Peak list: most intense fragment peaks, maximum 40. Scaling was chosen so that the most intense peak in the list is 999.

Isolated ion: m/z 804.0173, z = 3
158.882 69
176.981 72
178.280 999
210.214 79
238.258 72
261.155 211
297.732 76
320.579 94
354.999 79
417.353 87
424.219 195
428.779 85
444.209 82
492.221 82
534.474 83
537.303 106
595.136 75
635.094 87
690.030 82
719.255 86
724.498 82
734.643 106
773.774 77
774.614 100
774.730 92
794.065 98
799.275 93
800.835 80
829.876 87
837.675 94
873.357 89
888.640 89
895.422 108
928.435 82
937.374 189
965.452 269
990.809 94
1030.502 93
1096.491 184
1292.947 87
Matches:
1. DAFHYLFAMEEEM[Oxidation]NEIYNK - 85%
PTMs: oxidation on M13 | Chemical formula: C108H152N24O35S2 | Monoisotopic mass: 2409.0293 Da | Mass error: +0.3 ppm | Intensity explained: 23% | Backbone bonds with an ion: 5 of 18 | Source protein: Uncharacterized ABC transporter ATP-binding protein YfmM (yfmM, O34512) | Residues the ladder does not order: D1-A8, E10-E15, N18-K19
Interpreted peaks:
158.882 69 ?
176.981 72 ?
178.280 999 ?
210.214 79 ?
238.258 72 ?
261.155 211 y2
297.732 76 ?
320.579 94 ?
354.999 79 ?
417.353 87 ?
424.219 195 y3
428.779 85 ?
444.209 82 ?
492.221 82 ?
534.474 83 ?
537.303 106 y4
595.136 75 ?
635.094 87 ?
690.030 82 ?
719.255 86 ?
724.498 82 ?
734.643 106 ?
773.774 77 ?
774.614 100 ?
774.730 92 ?
794.065 98 ?
799.275 93 ?
800.835 80 ?
829.876 87 ?
837.675 94 ?
873.357 89 ?
888.640 89 ?
895.422 108 ?
928.435 82 ?
937.374 189 b15 2+
965.452 269 b8
990.809 94 ?
1030.502 93 ?
1096.491 184 b9
1292.947 87 ?

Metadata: The sample was sourced from Bacillus subtilis subsp. subtilis str. 168. The sample: strain: 168; material: cells, soluble proteome; treatment: in-cell crosslinking with DSSO; extract: crosslinked peptides enriched by cation exchange and size exclusion chromatography. Digestion protease: trypsin. The data come from Orbitrap Fusion Lumos.